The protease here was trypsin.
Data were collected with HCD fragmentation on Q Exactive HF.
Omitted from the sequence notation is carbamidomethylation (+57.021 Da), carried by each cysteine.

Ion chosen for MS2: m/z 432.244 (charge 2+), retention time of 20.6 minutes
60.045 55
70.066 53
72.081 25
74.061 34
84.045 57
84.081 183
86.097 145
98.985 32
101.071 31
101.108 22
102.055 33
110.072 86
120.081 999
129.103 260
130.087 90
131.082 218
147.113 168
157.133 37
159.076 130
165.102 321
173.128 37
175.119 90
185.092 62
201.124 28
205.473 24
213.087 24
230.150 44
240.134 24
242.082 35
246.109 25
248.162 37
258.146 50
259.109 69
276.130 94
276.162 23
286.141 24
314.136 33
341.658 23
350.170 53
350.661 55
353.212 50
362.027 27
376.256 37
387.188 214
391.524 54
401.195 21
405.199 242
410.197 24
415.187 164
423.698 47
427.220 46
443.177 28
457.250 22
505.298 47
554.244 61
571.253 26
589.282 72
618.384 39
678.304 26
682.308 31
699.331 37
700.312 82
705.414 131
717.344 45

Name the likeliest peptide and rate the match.
  SASLETKK, secure

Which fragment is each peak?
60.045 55 a1
70.066 53 none
72.081 25 none
74.061 34 T immonium
84.045 57 E-H2O immonium
84.081 183 K-NH3 immonium
86.097 145 L/I immonium
98.985 32 none
101.071 31 none
101.108 22 K immonium
102.055 33 E immonium
110.072 86 none
120.081 999 none
129.103 260 y1-H2O
130.087 90 y1-NH3
131.082 218 a2
147.113 168 y1
157.133 37 none
159.076 130 b2
165.102 321 none
173.128 37 none
175.119 90 none
185.092 62 none
201.124 28 none
205.473 24 none
213.087 24 none
230.150 44 none
240.134 24 none
242.082 35 none
246.109 25 b3
248.162 37 none
258.146 50 none
259.109 69 none
276.130 94 none
276.162 23 none
286.141 24 none
314.136 33 none
341.658 23 none
350.170 53 none
350.661 55 none
353.212 50 y6^2
362.027 27 none
376.256 37 y3
387.188 214 none
391.524 54 none
401.195 21 none
405.199 242 none
410.197 24 none
415.187 164 none
423.698 47 none
427.220 46 none
443.177 28 none
457.250 22 none
505.298 47 y4
554.244 61 none
571.253 26 none
589.282 72 b6
618.384 39 y5
678.304 26 none
682.308 31 none
699.331 37 none
700.312 82 none
705.414 131 y6
717.344 45 none

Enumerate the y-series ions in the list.
y1, y3, y4, y5 and y6.